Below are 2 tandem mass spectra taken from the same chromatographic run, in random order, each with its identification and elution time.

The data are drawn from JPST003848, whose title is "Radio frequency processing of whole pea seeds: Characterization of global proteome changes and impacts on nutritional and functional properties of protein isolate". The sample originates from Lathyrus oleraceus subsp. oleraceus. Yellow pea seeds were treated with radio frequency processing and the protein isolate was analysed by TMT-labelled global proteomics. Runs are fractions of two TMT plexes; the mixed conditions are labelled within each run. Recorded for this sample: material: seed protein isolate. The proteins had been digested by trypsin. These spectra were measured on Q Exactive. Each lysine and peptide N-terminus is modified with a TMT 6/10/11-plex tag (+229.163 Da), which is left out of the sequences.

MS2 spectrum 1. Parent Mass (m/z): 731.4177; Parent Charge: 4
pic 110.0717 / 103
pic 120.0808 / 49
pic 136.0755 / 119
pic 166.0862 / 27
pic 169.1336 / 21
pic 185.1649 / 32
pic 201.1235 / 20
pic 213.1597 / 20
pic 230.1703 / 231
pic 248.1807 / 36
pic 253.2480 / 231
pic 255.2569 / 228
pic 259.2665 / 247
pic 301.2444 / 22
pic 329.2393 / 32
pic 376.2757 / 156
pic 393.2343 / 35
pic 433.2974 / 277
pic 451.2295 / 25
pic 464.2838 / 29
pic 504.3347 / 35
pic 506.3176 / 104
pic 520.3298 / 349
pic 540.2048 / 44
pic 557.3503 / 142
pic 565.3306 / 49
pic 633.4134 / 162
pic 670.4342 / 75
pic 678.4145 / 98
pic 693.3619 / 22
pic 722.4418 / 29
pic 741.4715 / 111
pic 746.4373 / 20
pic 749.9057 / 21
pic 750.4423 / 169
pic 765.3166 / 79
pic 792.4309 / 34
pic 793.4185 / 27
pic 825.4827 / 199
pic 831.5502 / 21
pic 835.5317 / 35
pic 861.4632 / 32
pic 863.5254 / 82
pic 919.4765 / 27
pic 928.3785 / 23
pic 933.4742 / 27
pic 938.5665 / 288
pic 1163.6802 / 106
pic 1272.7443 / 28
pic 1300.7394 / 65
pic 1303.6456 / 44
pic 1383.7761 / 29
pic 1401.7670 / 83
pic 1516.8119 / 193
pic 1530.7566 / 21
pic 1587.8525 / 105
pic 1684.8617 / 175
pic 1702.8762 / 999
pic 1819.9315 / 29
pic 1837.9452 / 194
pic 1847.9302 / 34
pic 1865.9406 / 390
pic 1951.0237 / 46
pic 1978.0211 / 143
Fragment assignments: 110.07 = Imm-H, 120.08 = Imm-F, 136.08 = Imm-Y, 185.16 = internal LV-CO, 201.12 = internal LS, 213.16 = internal LV, 230.17 = cleaved tag, 376.28 = y1, 433.30 = y2, 464.28 = b2, 520.33 = y3, 565.33 = b3, 633.41 = y4, 678.41 = b4, 749.91 = b11-H2O 2+, 825.48 = b5, 831.55 = y6, 933.47 = b14 2+, 938.57 = b6, 1163.68 = b8, 1272.74 = a9, 1300.74 = b9, 1383.78 = b10-H2O, 1516.81 = b11, 1587.85 = b12, 1684.86 = b13-H2O, 1702.88 = b13, 1837.95 = a14, 1847.93 = b14-H2O, 1865.94 = b14
Candidates, best first:
#1 PHTIFLPQHTDADYILVVLSGK, 99%
RT (min): 79.9

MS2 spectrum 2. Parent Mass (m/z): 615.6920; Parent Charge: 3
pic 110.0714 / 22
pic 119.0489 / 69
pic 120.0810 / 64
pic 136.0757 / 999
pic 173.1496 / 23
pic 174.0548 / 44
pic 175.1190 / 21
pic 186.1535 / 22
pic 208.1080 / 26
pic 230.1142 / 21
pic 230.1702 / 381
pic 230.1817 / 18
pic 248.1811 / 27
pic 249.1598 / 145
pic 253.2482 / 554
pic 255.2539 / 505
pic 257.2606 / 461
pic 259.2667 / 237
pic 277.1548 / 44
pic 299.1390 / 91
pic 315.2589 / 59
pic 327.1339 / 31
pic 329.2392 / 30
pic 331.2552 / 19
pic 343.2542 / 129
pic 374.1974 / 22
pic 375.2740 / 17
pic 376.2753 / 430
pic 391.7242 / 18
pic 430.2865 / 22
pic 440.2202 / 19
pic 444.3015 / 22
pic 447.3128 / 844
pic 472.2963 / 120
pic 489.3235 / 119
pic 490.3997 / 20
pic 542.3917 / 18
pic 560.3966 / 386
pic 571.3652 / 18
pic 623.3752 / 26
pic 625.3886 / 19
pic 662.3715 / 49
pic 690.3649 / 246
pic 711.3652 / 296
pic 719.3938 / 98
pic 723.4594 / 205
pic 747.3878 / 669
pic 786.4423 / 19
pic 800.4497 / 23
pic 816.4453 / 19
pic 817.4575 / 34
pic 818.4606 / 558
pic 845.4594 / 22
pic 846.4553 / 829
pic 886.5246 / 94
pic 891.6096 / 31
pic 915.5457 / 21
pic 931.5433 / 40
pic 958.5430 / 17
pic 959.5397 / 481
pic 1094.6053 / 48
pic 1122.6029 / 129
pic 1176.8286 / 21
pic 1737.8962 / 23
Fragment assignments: 136.08 = Imm-Y, 230.17 = cleaved tag, 249.16 = internal LY-CO, 277.15 = internal LY, 299.14 = internal YY-CO, 315.26 = a1, 327.13 = internal YY, 343.25 = b1, 376.28 = y1, 430.29 = y2-NH3, 440.22 = internal LYY, 444.30 = a2, 447.31 = y2, 472.30 = b2, 560.40 = y3, 662.37 = a3, 690.36 = b3, 719.39 = a4, 723.46 = y4, 747.39 = b4, 818.46 = a5, 846.46 = b5, 886.52 = y5, 931.54 = a6, 959.54 = b6, 1094.61 = a7, 1122.60 = b7
Candidates, best first:
#1 LEW(+31.99)GVLYYIAK, 90%
RT (min): 83.1